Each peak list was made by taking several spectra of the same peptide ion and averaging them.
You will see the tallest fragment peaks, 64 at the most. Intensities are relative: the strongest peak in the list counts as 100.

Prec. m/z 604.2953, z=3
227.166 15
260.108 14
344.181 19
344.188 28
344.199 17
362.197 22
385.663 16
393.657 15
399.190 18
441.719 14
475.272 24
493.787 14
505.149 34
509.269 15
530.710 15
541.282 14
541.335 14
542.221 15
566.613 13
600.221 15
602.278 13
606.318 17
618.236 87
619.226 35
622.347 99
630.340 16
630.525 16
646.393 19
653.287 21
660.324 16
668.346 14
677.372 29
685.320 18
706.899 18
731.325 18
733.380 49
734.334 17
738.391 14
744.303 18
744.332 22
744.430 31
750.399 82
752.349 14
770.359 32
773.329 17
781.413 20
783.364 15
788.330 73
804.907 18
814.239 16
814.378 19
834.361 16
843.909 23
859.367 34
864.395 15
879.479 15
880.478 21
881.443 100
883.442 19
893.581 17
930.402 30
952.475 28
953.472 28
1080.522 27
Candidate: LMEEDIGAAMQFLQSK
Chance of being right: 0.99
Other contenders: none found
Mods: none; Backbone bonds with an ion: 9 of 15; Order taken from the database: L1-D5, Q14-K16
Peak annotations: 362.197 -> y3; 475.272 -> y4; 622.347 -> y5; 750.399 -> y6; 881.443 -> y7; 952.475 -> y8; 1080.522 -> y10; 618.236 -> b5; 731.325 -> b6; 788.330 -> b7; 859.367 -> b8; 930.402 -> b9; 344.188 -> y3-H2O; 733.380 -> y6-NH3; 864.395 -> y7-NH3; 600.221 -> b5-H2O; 505.149 -> int. MEED; 953.472 -> y8 iso1

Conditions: Source organism: Zea mays. Fragmentation mode: CID.